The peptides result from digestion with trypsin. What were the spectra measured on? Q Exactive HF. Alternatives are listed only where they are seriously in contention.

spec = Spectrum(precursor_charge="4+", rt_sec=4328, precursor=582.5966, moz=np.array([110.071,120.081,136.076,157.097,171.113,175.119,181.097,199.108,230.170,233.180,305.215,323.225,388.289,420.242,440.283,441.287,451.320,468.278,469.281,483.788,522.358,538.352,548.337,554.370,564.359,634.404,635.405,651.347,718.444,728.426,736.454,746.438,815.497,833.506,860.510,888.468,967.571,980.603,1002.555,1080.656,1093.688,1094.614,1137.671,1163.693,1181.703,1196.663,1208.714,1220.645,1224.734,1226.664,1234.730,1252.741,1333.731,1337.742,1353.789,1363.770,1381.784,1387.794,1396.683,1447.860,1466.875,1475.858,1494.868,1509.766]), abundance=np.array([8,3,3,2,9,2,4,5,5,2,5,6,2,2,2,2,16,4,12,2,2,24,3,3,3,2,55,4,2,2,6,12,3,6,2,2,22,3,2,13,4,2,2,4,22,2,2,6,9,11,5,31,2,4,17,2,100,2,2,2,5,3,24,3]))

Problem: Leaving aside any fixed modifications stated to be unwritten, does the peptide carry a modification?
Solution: Yes, it carries a TMTpro tag on the N-terminus, a TMTpro tag on K2 and a TMTpro tag on K13.

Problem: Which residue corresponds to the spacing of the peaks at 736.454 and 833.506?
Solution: The gap comes to 97.052. The residue that fits is proline (P), residue mass 97.053.

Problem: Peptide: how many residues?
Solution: 13 residues long.

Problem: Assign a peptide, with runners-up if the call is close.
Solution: (tmtpro)-DK(tmtpro)DITAELPTPSK(tmtpro) (high, 99%)

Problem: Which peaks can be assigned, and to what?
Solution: [(171.113, "PT-CO internal"), (181.097, "PT-H2O internal"), (199.108, "PT internal"), (305.215, "intact tag"), (420.242, "b1"), (451.320, "y1"), (538.352, "y2"), (548.337, "K(tmtpro)D internal"), (635.405, "y3"), (718.444, "y4-H2O"), (736.454, "y4"), (815.497, "y5-H2O"), (833.506, "y5"), (967.571, "b3"), (1080.656, "b4"), (1163.693, "b5-H2O"), (1181.703, "b5"), (1234.730, "b6-H2O"), (1252.741, "b6"), (1353.789, "a7"), (1363.770, "b7-H2O"), (1381.784, "b7"), (1466.875, "a8"), (1494.868, "b8")]

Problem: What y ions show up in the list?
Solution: y1, y2, y3, y4 and y5.

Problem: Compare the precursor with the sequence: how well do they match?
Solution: Calculated m/z 582.5964 implies an error of +0.3 ppm.

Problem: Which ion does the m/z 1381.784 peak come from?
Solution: The signal at m/z 1381.784 corresponds to b7, namely the first 7 residues (DKDITAE), charge 1+.

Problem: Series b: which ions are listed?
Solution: b1, b3, b4, b5, b6, b7 and b8.